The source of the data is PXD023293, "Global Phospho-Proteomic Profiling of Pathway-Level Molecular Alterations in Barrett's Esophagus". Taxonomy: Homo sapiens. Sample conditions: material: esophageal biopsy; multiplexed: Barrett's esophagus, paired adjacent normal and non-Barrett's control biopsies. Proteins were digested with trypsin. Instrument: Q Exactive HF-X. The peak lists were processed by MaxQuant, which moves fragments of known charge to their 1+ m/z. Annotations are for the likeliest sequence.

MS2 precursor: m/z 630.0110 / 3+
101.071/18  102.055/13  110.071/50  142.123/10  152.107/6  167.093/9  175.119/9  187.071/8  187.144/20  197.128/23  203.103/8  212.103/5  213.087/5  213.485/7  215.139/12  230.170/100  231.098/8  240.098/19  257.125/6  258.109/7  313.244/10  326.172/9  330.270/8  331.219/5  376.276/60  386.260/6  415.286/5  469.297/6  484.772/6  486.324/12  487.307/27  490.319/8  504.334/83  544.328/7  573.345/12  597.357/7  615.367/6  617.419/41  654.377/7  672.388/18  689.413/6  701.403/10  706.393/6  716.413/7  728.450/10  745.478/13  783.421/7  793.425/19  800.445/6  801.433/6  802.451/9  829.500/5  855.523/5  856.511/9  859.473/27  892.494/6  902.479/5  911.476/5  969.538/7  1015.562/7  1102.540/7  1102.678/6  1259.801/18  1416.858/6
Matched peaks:
tag ion	230.170
y1	376.276
immonium H	110.071
b6	859.473
y5	793.425
immonium Q	101.071
immonium E	102.055
b3	573.345
b4	701.403
b5	802.451
y2	490.319
y6	892.494
y4	706.393
b1	331.219
Likeliest peptide: (+229.16)-TLEQTGHVSSENK(+229.16), 0.99
PTMs: a TMT 6/10/11-plex tag on the N-terminus and a TMT 6/10/11-plex tag on K13
Elemental formula: C74[13C]8H136N20[15N]2O28
Calculated monoisotopic mass: 1887.0104 Da
Precursor error: +0.4 ppm
Share of listed intensity explained: 38%
Bond coverage: 10 of 12
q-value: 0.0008
Protein: Ras GTPase-activating-like protein IQGAP2 (IQGAP2, Q13576)
Location: 1380-1392
Taxon: Homo sapiens
Measured neutral mass: 1887.011 Da
Stretches of unproven order: L2-E3, S10-E11